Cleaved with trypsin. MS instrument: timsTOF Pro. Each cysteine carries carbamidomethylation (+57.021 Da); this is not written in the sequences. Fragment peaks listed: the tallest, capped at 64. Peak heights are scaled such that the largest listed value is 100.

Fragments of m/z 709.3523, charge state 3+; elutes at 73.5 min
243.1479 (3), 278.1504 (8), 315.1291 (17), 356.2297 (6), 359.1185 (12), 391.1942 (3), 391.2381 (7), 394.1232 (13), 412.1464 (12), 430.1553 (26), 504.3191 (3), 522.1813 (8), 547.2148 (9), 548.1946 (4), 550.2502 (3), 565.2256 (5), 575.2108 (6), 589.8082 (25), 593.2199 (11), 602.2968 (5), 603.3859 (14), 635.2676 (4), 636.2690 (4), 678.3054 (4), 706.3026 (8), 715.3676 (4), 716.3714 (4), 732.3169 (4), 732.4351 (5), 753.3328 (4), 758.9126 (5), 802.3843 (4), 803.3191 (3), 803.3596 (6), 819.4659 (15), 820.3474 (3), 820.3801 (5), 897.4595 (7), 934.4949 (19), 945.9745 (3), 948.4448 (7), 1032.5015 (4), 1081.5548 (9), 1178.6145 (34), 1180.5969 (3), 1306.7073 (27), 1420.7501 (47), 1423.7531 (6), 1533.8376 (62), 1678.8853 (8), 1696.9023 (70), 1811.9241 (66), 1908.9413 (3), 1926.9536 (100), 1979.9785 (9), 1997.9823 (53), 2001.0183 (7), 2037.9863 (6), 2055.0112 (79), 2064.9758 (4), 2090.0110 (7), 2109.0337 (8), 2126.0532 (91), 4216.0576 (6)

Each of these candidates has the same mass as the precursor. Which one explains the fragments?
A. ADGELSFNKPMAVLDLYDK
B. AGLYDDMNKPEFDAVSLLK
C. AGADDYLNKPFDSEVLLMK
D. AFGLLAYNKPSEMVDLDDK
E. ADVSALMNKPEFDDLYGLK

Option C: AGADDYLNKPFDSEVLLMK. Series b and y, matched ions: 2 for A, 4 for B, 24 for C, 2 for D and 3 for E.

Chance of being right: 99%
Ions assigned: 278.1504 y2+, 315.1291 b4+, 356.2297 internal LNK, 359.1185 internal GADD, 391.1942 internal YLN, 391.2381 y3+, 394.1232 internal DDY, 412.1464 b5-H2O+, 430.1553 b5+, 504.3191 y4+, 565.2256 a6+, 575.2108 b6-H2O+, 589.8082 y10++, 593.2199 b6+, 603.3859 y5+, 678.3054 a7+, 706.3026 b7+, 732.4351 y6+, 753.3328 b14-H2O++, 758.9126 y13-NH3++, 803.3191 b8-NH3+, 803.3596 b15-NH3++, 819.4659 y7+, 820.3474 b8+, 897.4595 y15-H2O++, 934.4949 y8+, 948.4448 b9+, 1081.5548 y9+, 1178.6145 y10+, 1306.7073 y11+, 1420.7501 y12+, 1533.8376 y13+, 1678.8853 y14-H2O+, 1696.9023 y14+, 1811.9241 y15+, 1908.9413 y16-H2O+, 1926.9536 y16+, 1997.9823 y17+, 2037.9863 y18-NH3+, 2055.0112 y18+, 2126.0532 precursor+